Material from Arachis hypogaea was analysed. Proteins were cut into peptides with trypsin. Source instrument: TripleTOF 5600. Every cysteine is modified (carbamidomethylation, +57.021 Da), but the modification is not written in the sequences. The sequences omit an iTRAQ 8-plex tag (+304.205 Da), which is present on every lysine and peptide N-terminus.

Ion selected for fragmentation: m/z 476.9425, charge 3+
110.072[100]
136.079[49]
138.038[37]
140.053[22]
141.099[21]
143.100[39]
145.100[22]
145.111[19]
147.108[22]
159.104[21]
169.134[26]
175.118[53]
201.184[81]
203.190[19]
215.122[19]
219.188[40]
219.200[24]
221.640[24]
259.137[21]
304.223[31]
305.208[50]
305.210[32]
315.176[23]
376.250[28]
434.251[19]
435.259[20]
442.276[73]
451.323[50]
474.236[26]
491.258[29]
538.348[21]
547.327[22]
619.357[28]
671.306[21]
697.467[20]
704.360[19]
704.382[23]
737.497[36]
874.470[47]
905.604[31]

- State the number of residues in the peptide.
  It contains 10 residues.

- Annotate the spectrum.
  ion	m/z
y1 +R	175.118
y4 +NTT	491.258
y6 +NV	704.360
y8 +GI	874.470
b1 +H	442.276
b1^2+	221.640
y2-NH3	259.137
y4-NH3	474.236
b9-NH3^2+	619.357
Imm-H	110.072
cleaved tag	305.210

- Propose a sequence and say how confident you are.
  1. HIGINVNTTR | firm

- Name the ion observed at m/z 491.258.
  The annotation at m/z 491.258 is y4, which stands for the last 4 residues (NTTR), charge 1+.

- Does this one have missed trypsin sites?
  No missed cleavages.

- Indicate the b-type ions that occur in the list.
  b1.

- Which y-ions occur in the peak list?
  y1, y4, y6 and y8.